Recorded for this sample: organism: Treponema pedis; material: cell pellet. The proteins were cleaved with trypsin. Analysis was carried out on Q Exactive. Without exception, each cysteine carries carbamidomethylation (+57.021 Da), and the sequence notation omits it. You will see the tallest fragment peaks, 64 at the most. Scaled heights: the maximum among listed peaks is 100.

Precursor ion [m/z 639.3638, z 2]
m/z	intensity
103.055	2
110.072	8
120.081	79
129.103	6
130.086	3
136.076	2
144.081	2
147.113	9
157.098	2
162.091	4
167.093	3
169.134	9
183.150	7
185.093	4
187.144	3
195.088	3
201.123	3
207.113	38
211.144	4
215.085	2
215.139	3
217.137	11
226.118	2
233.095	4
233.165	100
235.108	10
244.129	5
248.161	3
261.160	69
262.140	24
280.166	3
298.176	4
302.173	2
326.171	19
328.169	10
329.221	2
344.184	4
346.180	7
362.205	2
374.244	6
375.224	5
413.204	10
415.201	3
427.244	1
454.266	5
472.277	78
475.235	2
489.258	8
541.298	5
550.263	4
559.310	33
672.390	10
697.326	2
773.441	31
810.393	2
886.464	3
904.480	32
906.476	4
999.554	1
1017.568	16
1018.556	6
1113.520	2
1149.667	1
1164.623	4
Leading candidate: IFIMTLSPIDK
Confidence: leaning, 65%
Other possibilities: IFIMTLSPLDK - doubtful, 30%
Matched peaks for the first candidate:
ion	m/z
F immonium	120.081
y1-H2O	129.103
y1-NH3	130.086
y1	147.113
int. SP-CO	157.098
int. PI-CO	183.150
int. SP	185.093
int. TL-CO	187.144
int. LS	201.123
int. PI	211.144
int. MT-H2O	215.085
int. TL	215.139
int. MT	233.095
a2	233.165
y2-H2O	244.129
b2	261.160
y2	262.140
int. LSP-H2O	280.166
int. LSP	298.176
int. TLS	302.173
int. PID	326.171
int. IMT-H2O	328.169
int. IMT	346.180
b3	374.244
y3	375.224
int. SPID	413.204
y4-H2O	454.266
y4	472.277
y5-H2O	541.298
y5	559.310
y6	672.390
y7	773.441
y8-H2O	886.464
y8	904.480
y9-H2O	999.554
y9	1017.568